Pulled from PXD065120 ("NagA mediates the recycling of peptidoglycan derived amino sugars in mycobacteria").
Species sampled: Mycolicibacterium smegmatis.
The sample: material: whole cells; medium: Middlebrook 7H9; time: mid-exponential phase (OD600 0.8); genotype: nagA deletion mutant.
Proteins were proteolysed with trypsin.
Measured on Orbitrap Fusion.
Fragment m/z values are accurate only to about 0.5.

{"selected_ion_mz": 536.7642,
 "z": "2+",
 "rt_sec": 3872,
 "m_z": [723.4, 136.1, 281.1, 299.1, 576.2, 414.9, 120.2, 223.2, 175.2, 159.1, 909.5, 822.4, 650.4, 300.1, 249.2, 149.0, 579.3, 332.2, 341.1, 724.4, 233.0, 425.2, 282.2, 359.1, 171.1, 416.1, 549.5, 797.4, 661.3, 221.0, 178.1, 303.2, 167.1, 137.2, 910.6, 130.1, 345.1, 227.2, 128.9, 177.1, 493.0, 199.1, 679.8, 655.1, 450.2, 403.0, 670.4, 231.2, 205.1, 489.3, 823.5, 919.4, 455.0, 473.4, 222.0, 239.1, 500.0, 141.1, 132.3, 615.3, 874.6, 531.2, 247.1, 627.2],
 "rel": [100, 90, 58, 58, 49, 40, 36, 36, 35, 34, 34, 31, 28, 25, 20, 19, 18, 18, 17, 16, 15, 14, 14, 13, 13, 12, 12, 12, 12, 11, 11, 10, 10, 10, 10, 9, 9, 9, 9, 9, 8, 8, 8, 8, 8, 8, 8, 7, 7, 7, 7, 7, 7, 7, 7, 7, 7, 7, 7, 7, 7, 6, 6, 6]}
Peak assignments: 175.2 y1+; 303.2 y2+; 489.3 y3+; 576.2 y4+; 723.4 y5+; 822.4 y6+; 909.5 y7+; 332.2 b3-H2O+; 223.2 a2+; 120.2 imm F; 159.1 imm W; 724.4 y5+ isotope; 823.5 y6+ isotope; 910.6 y7+ isotope
Shortlist:
  YSVFSWQR, 99%
Mods: none
Elemental formula: C51H69N13O13
Monoisotopic mass: 1071.5138 Da
Mass error: +0.1 ppm
Share of listed intensity explained: 37%
Cleavages seen: 7 of 7
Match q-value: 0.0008
Order taken from the database: none